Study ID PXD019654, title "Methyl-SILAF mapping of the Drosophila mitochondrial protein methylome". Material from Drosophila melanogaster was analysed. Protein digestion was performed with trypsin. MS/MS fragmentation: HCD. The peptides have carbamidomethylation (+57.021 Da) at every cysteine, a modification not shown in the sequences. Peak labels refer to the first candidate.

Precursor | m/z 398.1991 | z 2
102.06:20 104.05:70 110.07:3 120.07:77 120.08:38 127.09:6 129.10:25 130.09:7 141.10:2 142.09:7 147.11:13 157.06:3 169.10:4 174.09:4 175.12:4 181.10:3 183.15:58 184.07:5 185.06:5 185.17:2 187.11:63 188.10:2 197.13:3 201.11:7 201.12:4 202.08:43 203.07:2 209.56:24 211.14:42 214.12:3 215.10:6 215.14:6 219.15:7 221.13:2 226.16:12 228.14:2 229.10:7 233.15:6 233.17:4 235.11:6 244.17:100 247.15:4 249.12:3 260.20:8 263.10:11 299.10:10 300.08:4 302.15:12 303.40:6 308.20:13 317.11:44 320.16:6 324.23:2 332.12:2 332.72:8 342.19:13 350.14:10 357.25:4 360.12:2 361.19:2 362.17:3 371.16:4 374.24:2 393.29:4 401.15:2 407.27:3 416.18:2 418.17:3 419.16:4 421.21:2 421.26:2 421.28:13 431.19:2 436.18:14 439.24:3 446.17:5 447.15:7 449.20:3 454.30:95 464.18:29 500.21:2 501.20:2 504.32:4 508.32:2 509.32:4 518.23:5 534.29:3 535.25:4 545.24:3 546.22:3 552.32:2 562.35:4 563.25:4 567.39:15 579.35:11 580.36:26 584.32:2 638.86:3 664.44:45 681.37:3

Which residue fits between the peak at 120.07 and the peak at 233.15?
The residue matching the gap of 113.08 is leucine or isoleucine (L/I), residue mass 113.08.

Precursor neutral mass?
The m/z less the proton mass (1.00728), all multiplied by 2, is 794.384 Da.

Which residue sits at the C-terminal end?
Residue: threonine (T).

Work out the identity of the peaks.
102.06: y1-H2O, 120.07: y1, 120.08: imm F, 174.09: a2, 184.07: b2-H2O, 185.06: b2-NH3, 202.08: b2, 215.14: y2-H2O, 233.15: y2, 299.10: b3-H2O, 300.08: b3-NH3, 317.11: b3, 332.12: int SDF-H2O, 350.14: int SDF, 362.17: int DFV, 436.18: a4, 446.17: b4-H2O, 447.15: b4-NH3, 449.20: int SDFV, 464.18: b4, 535.25: a5, 545.24: b5-H2O, 546.22: b5-NH3, 563.25: b5

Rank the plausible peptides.
NSDFVIT
Est. probability: 98%
Lower-ranked matches: none close

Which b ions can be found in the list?
b2, b3, b4 and b5.

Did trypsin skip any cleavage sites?
Zero missed sites.